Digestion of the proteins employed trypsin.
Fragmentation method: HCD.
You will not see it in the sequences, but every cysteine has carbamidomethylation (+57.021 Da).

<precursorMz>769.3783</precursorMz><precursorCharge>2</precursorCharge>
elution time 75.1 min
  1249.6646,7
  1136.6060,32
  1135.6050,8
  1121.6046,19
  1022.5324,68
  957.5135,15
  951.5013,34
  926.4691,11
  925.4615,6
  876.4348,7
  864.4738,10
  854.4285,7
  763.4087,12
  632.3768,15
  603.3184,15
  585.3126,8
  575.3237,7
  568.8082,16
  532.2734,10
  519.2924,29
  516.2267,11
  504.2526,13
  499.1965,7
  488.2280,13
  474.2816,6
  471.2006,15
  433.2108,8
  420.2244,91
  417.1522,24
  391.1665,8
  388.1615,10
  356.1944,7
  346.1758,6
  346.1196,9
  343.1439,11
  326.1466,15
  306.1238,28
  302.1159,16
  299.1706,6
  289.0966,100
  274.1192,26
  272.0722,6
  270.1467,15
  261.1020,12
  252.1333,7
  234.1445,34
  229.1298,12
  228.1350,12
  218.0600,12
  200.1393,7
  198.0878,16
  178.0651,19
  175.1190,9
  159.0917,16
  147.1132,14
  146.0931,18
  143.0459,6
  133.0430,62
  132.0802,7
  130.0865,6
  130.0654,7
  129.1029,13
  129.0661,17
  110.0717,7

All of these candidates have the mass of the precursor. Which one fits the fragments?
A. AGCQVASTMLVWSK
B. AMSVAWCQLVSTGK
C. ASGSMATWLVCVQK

Candidate A. Matched b and y ions: 15 for A, 1 for B and 1 for C.

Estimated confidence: 99%
Peak identities: b3 289.0966, y3 420.2244, y9 1022.5324, imm(C(cam)) 133.0430, y2 234.1445, y8 951.5013, y4 519.2924, int(WS) 274.1192, b4 417.1522, y10 1121.6046, b2 129.0661, imm(W) 159.0917, y5 632.3768, y1 147.1132, a5 488.2280, y1-H2O 129.1029, a3 261.1020, int(QV) 228.1350, int(GC) 218.0600, y6 763.4087, b5 516.2267, y7 864.4738, int(GCQ) 346.1196, int(ASTM) 391.1665, int(STML) 433.2108, int(QV-CO) 200.1393, y11 1249.6646, b5-NH3 499.1965, y1-NH3 130.0865, int(QVA) 299.1706